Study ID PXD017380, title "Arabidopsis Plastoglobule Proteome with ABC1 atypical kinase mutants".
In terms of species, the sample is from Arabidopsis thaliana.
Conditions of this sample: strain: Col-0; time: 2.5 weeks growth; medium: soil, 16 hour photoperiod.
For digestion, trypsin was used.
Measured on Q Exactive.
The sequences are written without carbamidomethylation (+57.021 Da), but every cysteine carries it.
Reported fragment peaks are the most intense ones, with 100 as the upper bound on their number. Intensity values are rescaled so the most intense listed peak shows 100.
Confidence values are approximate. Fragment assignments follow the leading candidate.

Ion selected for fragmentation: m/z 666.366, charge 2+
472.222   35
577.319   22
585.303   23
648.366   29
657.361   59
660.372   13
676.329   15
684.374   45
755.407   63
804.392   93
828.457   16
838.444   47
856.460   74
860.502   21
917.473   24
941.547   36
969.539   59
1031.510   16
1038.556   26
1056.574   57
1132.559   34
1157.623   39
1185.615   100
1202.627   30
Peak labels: y5 577.319, y6 648.366, y8 860.502, b4 472.222, b5 585.303, b6 684.374, b7 755.407, b8 856.460, b9 969.539, b10 1056.574, b11 1185.615, b8-H2O 838.444, b10-H2O 1038.556, a8 828.457, a9 941.547, a11 1157.623, precursor-H2O²⁺ 657.361
Match: AREDLVATLSEK
Posterior probability: 99%
Modifications: none; Elemental formula: C56H98N16O21; Theoretical neutral mass: 1330.7092 Da; Share of listed intensity explained: 77%; Measured neutral mass: 1330.717 Da; Order taken from the database: A1-D4